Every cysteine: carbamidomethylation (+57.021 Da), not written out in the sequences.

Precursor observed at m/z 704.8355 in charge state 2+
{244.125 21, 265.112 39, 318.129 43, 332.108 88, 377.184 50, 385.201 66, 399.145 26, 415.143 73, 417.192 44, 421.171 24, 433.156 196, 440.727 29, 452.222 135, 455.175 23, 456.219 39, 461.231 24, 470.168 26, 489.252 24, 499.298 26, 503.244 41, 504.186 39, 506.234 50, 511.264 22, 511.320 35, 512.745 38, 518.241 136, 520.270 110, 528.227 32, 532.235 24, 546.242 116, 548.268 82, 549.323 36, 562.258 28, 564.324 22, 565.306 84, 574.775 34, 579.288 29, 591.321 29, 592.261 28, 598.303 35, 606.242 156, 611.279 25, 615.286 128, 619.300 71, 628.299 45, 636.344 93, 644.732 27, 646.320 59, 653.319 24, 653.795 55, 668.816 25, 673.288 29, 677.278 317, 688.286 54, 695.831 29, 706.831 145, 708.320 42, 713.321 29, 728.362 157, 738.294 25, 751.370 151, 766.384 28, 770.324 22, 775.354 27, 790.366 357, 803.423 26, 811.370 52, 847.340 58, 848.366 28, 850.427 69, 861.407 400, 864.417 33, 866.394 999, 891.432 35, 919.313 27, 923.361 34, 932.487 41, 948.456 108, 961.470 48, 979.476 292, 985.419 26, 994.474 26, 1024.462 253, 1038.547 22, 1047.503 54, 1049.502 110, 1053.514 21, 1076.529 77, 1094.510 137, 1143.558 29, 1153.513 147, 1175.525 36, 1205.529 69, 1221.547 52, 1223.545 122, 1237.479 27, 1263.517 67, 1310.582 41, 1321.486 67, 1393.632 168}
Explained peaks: 377.184 = y3+; 606.242 = y5+; 677.278 = y6+; 790.366 = y7+; 861.407 = y8+; 1024.462 = y9+; 512.745 = y9++; 1153.513 = y10+; 385.201 = b4+; 548.268 = b5+; 619.300 = b6+; 803.423 = b8+; 520.270 = a5+; 695.831 = precursor-H2O++
Sequences that fit:
1) AAIEYAIANDRDS [0.99]
Mass error: -4.7 ppm
Intensity explained: 26%
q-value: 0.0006
Measured neutral mass: 1407.656 Da
Termini: one end was not made by the enzyme
Stretches of unproven order: A1-I3, N9-D10, R11-S13

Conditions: The enzyme used for digestion was trypsin. Mass spectrometer: timsTOF Pro.